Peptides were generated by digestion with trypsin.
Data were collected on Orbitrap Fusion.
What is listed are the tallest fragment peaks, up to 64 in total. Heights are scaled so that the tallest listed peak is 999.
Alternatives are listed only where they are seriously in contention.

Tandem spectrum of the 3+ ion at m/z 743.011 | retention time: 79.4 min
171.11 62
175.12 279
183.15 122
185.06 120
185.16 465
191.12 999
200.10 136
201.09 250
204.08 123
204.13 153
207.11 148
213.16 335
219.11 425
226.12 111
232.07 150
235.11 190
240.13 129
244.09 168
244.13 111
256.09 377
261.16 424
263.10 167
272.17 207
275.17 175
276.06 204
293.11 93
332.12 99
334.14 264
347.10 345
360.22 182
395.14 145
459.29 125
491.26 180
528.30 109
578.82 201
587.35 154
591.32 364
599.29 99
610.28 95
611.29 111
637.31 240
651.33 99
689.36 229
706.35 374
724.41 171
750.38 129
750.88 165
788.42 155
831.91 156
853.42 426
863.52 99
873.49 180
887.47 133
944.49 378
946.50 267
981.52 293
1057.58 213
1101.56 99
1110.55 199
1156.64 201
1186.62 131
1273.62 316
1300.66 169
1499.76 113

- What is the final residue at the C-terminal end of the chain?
  K, that is, lysine.

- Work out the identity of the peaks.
  191.12 (a2), 219.11 (b2), 244.13 (y2-NH3), 261.16 (y2), 334.14 (b3), 347.10 (int. DC(cam)A), 360.22 (y3), 395.14 (int. C(cam)AY), 459.29 (y4), 587.35 (y5), 706.35 (y12-NH3++), 724.41 (y6), 750.38 (y13++), 750.88 (y13++ iso1), 831.91 (y14++), 887.47 (y7), 944.49 (y8), 1057.58 (y9), 1186.62 (y10), 1300.66 (y11), 1499.76 (y13)

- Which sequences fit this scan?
  1) AFDC(cam)AYAQNELGYHQVVNK [99%]

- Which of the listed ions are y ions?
  y2, y3, y4, y5, y6, y7, y8, y9, y10, y11, y13 and y14.

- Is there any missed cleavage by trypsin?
  No missed sites.